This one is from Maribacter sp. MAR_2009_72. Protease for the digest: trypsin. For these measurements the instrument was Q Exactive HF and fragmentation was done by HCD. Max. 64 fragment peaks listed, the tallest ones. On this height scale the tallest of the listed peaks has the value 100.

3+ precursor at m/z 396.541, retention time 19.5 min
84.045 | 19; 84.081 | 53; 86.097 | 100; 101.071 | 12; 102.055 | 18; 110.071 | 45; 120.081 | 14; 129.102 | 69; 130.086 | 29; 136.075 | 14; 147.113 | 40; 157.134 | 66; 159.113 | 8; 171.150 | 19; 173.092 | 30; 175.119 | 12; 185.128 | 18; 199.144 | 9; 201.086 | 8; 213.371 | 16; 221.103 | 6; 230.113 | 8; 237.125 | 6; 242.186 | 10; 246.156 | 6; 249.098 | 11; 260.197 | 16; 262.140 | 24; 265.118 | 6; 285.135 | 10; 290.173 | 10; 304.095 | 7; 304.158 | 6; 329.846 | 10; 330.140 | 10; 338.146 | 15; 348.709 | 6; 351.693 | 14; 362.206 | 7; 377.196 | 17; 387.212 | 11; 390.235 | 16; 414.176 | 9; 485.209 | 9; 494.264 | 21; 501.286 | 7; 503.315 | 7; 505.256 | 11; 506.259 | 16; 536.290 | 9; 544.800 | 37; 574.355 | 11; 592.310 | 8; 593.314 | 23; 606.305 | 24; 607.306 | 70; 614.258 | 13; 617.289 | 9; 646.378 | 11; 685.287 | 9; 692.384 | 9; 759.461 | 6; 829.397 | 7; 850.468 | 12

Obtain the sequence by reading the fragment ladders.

For the precursor at m/z 396.541 in charge state 3+, the neutral mass is 1186.601 Da.

Here is the y series, read from the C-terminus and starting from water plus a proton (19.018):
y1 147.113: +128.095 = K
y2 262.140: +115.027 = D
y3 390.235: +128.095 = K
y4 503.315: +113.080 = L/I
y5 574.355: +71.040 = A
y7 850.468: +276.113 = a gap that may be E + F (this step gives no order)
Beyond the last y ion, up to the whole peptide (MH+): 337.14 = a gap that this step does not resolve

b series read N-terminus first; origin at a proton (1.007):
b2 201.086: +200.079 = a gap that may be A + E, or C + P (this step gives no order)
b3 338.146: +137.060 = H
b4 485.209: +147.063 = F
b5 614.258: +129.049 = E
b6 685.287: +71.029 = A

Together the steps give <gap 200.079>HFEALKDK, with each open stretch written as its mass. Each L may be isoleucine.

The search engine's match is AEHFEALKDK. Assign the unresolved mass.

AE accounts for the 200.079 gap (calc. 200.080).
Calculated mass 1186.598 Da; observed 1186.601 Da.

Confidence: high, 99%
Labelled peaks: 84.045 is imm E-H2O, 84.081 is imm K-NH3, 86.097 is imm L/I, 102.055 is imm E, 110.071 is imm H, 120.081 is imm F, 129.102 is y1-H2O, 130.086 is y1-NH3, 147.113 is y1, 173.092 is a2, 201.086 is b2, 262.140 is y2, 329.846 is y8+++, 338.146 is b3, 390.235 is y3, 414.176 is int(EHF), 485.209 is b4, 494.264 is y8++, 503.315 is y4, 574.355 is y5, 614.258 is b5, 685.287 is b6, 850.468 is y7